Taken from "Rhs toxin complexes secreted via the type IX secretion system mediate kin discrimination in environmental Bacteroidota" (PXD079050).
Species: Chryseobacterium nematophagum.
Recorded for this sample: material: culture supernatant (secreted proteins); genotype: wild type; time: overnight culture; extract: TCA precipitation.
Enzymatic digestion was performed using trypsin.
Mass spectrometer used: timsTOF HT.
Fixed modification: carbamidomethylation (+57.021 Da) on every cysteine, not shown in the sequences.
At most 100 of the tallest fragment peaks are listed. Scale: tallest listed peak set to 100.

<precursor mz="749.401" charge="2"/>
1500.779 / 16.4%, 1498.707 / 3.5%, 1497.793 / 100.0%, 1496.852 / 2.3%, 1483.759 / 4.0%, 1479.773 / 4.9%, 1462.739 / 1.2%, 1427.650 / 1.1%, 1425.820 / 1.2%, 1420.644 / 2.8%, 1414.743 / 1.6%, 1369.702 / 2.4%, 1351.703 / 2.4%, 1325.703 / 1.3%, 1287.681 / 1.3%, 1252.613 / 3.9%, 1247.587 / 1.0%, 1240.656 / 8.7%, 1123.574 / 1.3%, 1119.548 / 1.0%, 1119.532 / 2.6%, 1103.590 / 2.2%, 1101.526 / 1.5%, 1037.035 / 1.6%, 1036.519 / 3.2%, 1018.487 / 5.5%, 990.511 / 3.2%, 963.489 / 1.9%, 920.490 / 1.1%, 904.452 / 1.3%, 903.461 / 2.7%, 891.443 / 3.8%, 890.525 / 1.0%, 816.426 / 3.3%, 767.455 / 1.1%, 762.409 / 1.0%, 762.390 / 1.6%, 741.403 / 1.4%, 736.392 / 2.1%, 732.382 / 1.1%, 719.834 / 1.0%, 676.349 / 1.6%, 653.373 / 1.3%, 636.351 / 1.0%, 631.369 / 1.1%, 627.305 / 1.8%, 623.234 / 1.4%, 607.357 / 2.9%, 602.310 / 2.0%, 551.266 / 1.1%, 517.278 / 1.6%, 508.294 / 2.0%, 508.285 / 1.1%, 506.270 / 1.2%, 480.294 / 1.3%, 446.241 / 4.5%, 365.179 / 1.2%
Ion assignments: y(7) = 762.39, y(8) +E = 891.44, y(9) +V = 990.51, y(10) +L = 1103.59, y(11) +H = 1240.66, y(12) +E = 1369.70, b(4) = 508.29, b(5) +V = 607.36, b(6) +E = 736.39, b(10) = 1123.57, b(11) +E = 1252.61, b(12) +V = 1351.70, b(12)(2+) = 676.35, a(4) = 480.29, precursor = 1497.79
Best match: KEHLVEATNTEVK
Conf.: 99%
Other possibilities: none in contention
Chemical formula: C64H108N18O23
Monoisotopic mass: 1496.7835 Da
Explained intensity: 59%
Bonds covered: 9 of 12
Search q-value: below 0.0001